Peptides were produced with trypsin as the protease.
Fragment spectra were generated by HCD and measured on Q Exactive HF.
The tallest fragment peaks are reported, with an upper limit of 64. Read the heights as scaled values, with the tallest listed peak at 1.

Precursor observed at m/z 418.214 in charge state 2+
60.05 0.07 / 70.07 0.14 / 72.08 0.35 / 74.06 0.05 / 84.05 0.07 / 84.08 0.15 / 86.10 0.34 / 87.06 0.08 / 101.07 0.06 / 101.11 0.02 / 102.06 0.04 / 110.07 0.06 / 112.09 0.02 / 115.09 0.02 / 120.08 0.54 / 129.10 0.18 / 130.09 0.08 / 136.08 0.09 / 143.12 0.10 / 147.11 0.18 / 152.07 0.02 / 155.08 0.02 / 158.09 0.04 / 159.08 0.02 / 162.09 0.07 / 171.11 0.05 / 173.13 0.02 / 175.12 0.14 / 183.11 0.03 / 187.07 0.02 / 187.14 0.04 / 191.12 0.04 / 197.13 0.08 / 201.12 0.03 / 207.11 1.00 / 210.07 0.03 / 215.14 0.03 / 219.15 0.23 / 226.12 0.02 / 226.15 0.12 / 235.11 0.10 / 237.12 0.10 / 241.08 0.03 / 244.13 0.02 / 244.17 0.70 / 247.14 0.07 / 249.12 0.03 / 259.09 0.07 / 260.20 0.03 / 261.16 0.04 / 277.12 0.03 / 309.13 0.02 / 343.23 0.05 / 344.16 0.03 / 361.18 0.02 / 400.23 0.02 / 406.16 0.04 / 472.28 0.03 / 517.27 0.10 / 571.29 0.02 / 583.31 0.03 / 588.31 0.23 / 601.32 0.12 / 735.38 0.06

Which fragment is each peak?
147.11 -> y1+ +K | 244.17 -> y2+ +P | 343.23 -> y3+ +V | 472.28 -> y4+ +E | 601.32 -> y5+ +E | 235.11 -> b2+ +SF | 129.10 -> y1-H2O+ | 130.09 -> y1-NH3+ | 226.15 -> y2-H2O+ | 583.31 -> y5-H2O+ | 60.05 -> a1+ | 207.11 -> a2+ | 197.13 -> internal VP | 241.08 -> internal EE-H2O | 249.12 -> internal FE-CO | 259.09 -> internal EE | 277.12 -> internal FE | 406.16 -> internal FEE | 70.07 -> P immonium | 72.08 -> V immonium | 84.05 -> E-H2O immonium | 84.08 -> K-NH3 immonium | 101.11 -> K immonium | 102.06 -> E immonium | 120.08 -> F immonium

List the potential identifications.
1) SFEEVPK	almost certain, 99%

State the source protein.
Protein CLASP-2 (cls-2, P32744, Caenorhabditis elegans), residues 24 to 30 (other genes whose proteins hold it: 1).

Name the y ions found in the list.
y1, y2, y3, y4 and y5.

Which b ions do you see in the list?
b2.

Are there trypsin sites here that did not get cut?
There are none.